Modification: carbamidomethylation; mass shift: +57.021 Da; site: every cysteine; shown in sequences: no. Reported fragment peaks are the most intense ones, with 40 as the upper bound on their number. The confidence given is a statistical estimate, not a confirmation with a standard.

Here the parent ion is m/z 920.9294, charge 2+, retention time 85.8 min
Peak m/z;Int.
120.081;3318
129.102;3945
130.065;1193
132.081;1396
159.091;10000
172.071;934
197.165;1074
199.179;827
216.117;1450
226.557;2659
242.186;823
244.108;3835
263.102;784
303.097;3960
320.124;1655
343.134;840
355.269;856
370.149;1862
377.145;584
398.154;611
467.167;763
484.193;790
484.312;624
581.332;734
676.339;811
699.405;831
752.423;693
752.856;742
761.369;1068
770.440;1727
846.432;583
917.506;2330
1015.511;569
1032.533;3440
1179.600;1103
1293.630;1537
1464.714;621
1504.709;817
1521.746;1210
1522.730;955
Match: KLLENTAFDFNGNGWD
Match probability: 0.99
Bond coverage: 10 of 15; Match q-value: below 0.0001; Source protein: Fervidolysin (fls, Q93LQ6); Protein positions: 436-451; Organism: Fervidobacterium pennivorans; Order not shown by the fragments: K1-L2, N5-T6, N11-N13, W15-D16
Fragment ions: 120.081 = imm F, 159.091 = imm W, 172.071 = int NG, 242.186 = b2, 244.108 = int GW, 263.102 = int FD, 320.124 = y2, 343.134 = int NGNG, 355.269 = b3, 377.145 = y3, 484.312 = b4, 581.332 = b5-17, 699.405 = b6, 752.423 = b7-18, 752.856 = b14-17^2+, 761.369 = b14^2+, 770.440 = b7, 917.506 = b8, 1015.511 = b9-17, 1032.533 = b9, 1179.600 = b10, 1464.714 = b13, 1504.709 = b14-17, 1521.746 = b14

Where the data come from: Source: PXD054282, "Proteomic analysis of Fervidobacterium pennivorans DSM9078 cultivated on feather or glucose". This one is from Fervidobacterium pennivorans DSM 9078. Conditions of this sample: strain: DSM 9078; genome: CP003260. Digestion protease: trypsin. Data were collected on Orbitrap Exploris 480.